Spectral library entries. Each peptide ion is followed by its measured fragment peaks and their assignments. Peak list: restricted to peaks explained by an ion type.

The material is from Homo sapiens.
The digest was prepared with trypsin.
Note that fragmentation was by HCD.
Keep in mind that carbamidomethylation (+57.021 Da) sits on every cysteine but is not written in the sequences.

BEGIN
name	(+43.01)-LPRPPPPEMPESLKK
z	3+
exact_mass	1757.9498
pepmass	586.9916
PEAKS
{129.102, 1000} <a1>;{130.086, 158} <y1-NH3>;{147.113, 203} <y1>;{157.097, 216} <b1>;{173.129, 82} <int(SL-CO)>
{195.112, 54} <int(PP)>;{199.109, 71} <int(PE-CO)>;{201.123, 74} <int(SL)>;{205.629, 421} <b3 2+>;{227.103, 175} <int(PE)>
{242.186, 55} <int(LK)>;{254.157, 920} <b4 2+>;{275.208, 147} <y2>;{296.126, 96} <int(PES-H2O)>;{302.682, 260} <b5 2+>
{314.135, 185} <int(PES)>;{351.212, 474} <b6 2+>;{388.292, 49} <y3>;{393.226, 51} <b3-NH3>;{410.252, 835} <b3>
{416.735, 50} <y7 2+>;{427.218, 130} <int(PESL)>;{475.325, 199} <y4>;{490.273, 55} <b4-NH3>;{507.306, 204} <b4>
{518.260, 76} <int(PPPPE)>;{555.316, 161} <int(PESLK)>;{683.416, 51} <y6-H2O>;{801.938, 415} <y14 2+>;{802.440, 481} <y14 2+ isotope>
{832.462, 259} <y7>;{899.514, 91} <a8>;{910.482, 61} <b8-NH3>;{927.506, 529} <b8>;{961.506, 131} <y8>
{1058.555, 491} <b9>;{1155.612, 64} <b10>;{1349.722, 69} <y12>
END
Chance of being right: 0.99

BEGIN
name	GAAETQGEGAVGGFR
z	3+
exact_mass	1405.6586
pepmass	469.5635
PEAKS
{120.082, 21} <immonium F>;{129.067, 100} <b2>;{143.119, 11} <int(AV-CO)>;{157.097, 11} <int(VG)>;{171.113, 10} <int(AV)>
{173.093, 19} <int(AE-CO)>;{175.120, 65} <y1>;{187.072, 18} <int(GE)>;{200.104, 87} <b3>;{201.088, 66} <int(AE)>
{228.136, 14} <int(GAV)>;{230.115, 59} <int(TQ)>;{244.094, 20} <int(GEG)>;{268.153, 80} <y5 2+>;{297.122, 14} <int(QGE-H2O)>
{305.164, 15} <y2-NH3>;{315.129, 16} <int(QGE)>;{329.147, 55} <b4>;{379.210, 135} <y3>;{412.185, 24} <b5-H2O>
{419.205, 23} <y4-NH3>;{430.192, 19} <b5>;{436.233, 1000} <y4>;{535.301, 364} <y5>;{606.341, 59} <y6>
{663.359, 284} <y7>;{744.326, 28} <b8>;{783.330, 26} <b9-H2O>;{784.320, 25} <b9-NH3>;{792.402, 27} <y8>
{801.341, 77} <b9>;{849.426, 120} <y9>;{854.372, 70} <b10-H2O>;{872.378, 69} <b10>
END
Chance of being right: 0.99

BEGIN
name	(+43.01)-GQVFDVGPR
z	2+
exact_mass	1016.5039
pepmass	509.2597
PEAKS
{72.082, 240} <immonium V>;{73.040, 11} <a1>;{84.045, 145} <immonium Q-NH3>;{101.035, 303} <b1>;{101.071, 368} <immonium Q>
{112.087, 36} <immonium R-NH3>;{120.081, 279} <immonium F>;{127.087, 23} <int(GP-CO)>;{129.102, 164} <int(VG-CO)>;{155.081, 30} <int(GP)>
{157.097, 26} <int(VG)>;{157.109, 11} <y1-H2O>;{158.092, 68} <y1-NH3>;{175.119, 201} <y1>;{200.139, 42} <int(QV-CO)>
{201.098, 194} <a2>;{212.066, 56} <b2-NH3>;{219.150, 43} <int(VF-CO)>;{228.134, 11} <int(QV)>;{229.093, 1000} <b2>
{235.108, 10} <int(FD-CO)>;{247.144, 21} <int(VF)>;{255.145, 145} <y2-NH3>;{263.103, 59} <int(FD)>;{272.172, 84} <y2>
{300.167, 68} <a3>;{311.135, 47} <b3-NH3>;{312.166, 183} <y3-NH3>;{328.161, 137} <b3>;{329.193, 308} <y3>
{362.170, 55} <int(VFD)>;{411.234, 78} <y4-NH3>;{428.261, 986} <y4>;{450.236, 10} <y8-H2O 2+>;{543.288, 325} <y5>
{673.326, 20} <y6-NH3>;{690.356, 670} <y6>;{789.424, 307} <y7>
END
Chance of being right: 0.99

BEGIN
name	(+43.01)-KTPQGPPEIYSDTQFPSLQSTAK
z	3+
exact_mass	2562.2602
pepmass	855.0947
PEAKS
{218.149, 55} <y2>;{255.145, 69} <b2-H2O>;{273.155, 30} <b2>;{319.198, 25} <y3>;{324.156, 55} <int(PPE)>
{381.176, 30} <int(GPPE)>;{406.230, 132} <y4>;{416.231, 183} <y8 2+>;{426.238, 108} <int(PSLQ)>;{437.244, 56} <int(PPEI)>
{477.247, 25} <int(PQGPP)>;{480.258, 28} <b4-H2O>;{489.771, 25} <y9 2+>;{498.270, 49} <b4>;{517.266, 31} <y5-NH3>
{534.286, 86} <y5>;{606.292, 55} <int(PQGPPE)>;{647.376, 85} <y6>;{734.408, 156} <y7>;{814.433, 30} <y8-NH3>
{831.457, 1000} <y8>;{860.427, 26} <b8-H2O>;{861.412, 22} <b8-NH3>;{878.437, 68} <b8>;{973.511, 30} <b9-H2O>
{974.500, 71} <b9-NH3>;{978.526, 359} <y9>;{991.525, 111} <b9>;{1088.595, 729} <y10-H2O>;{1106.584, 23} <y10>
{1107.585, 28} <y10 isotope>;{1137.556, 49} <b10-NH3>;{1207.649, 23} <y11>;{1223.603, 25} <b11-H2O>;{1322.669, 25} <y12>
{1356.630, 27} <b12>
END
Chance of being right: 0.99